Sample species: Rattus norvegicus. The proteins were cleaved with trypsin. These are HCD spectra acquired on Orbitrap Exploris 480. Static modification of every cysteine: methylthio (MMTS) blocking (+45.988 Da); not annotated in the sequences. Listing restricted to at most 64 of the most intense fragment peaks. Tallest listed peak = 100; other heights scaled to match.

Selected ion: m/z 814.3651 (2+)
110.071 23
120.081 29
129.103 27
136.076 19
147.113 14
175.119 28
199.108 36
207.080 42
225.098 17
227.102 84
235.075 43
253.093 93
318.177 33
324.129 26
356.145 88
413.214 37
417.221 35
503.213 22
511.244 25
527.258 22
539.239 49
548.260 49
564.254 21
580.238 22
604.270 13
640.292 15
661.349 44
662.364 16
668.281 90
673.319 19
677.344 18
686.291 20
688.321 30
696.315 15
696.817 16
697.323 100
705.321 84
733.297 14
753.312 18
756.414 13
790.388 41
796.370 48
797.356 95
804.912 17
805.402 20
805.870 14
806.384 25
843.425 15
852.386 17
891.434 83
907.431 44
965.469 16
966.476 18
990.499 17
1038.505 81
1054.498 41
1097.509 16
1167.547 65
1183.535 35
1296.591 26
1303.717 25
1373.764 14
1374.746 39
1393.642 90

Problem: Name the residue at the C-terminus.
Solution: Residue: arginine (R).

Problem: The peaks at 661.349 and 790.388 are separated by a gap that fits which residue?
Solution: The step is 129.039; glutamate (E) has residue mass 129.043 and matches it.

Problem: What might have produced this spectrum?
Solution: {"M[Oxidation]SPEEFTEIMNQR": "99%"}

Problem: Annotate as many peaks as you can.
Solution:
697.323,y11 2+
1393.642,y11
356.145,internal-PEE
891.434,y7
1038.505,y8
1167.547,y9
548.260,y4
661.349,y5
235.075,b2
207.080,a2
790.388,y6
417.221,y3
688.321,y11-H2O 2+
120.081,imm(F)
175.119,y1
1296.591,y10
511.244,y8-NH3 2+
503.213,internal-PEEF
Looks chimeric with: DHADSNIVIMLVGNK (2+), giving y1 147.113, b2 253.093, y3 318.177, b3 324.129, b7 753.312, b8 852.386, b9 965.469